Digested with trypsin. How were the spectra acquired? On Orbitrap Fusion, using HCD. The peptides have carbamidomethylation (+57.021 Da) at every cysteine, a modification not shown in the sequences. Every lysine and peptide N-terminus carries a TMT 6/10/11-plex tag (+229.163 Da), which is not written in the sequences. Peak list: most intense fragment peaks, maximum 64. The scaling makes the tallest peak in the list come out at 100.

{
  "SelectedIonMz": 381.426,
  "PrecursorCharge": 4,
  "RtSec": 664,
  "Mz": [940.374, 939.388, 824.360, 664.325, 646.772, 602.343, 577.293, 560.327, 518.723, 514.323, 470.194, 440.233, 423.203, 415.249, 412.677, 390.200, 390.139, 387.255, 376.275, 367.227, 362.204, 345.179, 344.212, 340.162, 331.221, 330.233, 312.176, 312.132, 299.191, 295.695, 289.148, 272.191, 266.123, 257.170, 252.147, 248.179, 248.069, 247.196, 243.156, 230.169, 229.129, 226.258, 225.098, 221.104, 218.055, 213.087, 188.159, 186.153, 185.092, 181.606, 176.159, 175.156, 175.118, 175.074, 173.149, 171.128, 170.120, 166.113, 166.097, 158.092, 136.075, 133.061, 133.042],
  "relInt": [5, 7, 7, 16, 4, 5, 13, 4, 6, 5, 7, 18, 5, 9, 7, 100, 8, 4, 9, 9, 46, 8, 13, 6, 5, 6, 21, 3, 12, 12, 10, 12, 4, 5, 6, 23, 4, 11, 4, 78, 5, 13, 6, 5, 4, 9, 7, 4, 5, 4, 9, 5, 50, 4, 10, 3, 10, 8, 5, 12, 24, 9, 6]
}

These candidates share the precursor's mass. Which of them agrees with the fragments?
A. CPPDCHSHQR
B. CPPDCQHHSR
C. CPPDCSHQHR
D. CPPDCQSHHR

Choice C (CPPDCSHQHR).

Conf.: 0.99
Peak labels: y1+ at 175.12, y2+ at 312.18, y3+ at 440.23, y4+ at 577.29, y4++ at 289.15, y5+ at 664.33, y6+ at 824.36, y6++ at 412.68, y7+ at 939.39, y7++ at 470.19, y8++ at 518.72, b1+ at 390.20, y1-NH3+ at 158.09, y3-NH3+ at 423.20, a1+ at 362.20, int PD-CO at 185.09, int PD at 213.09, int SH at 225.10, int CS at 248.07, int HQ at 266.12, immonium C(cam) at 133.04, cleaved tag at 230.17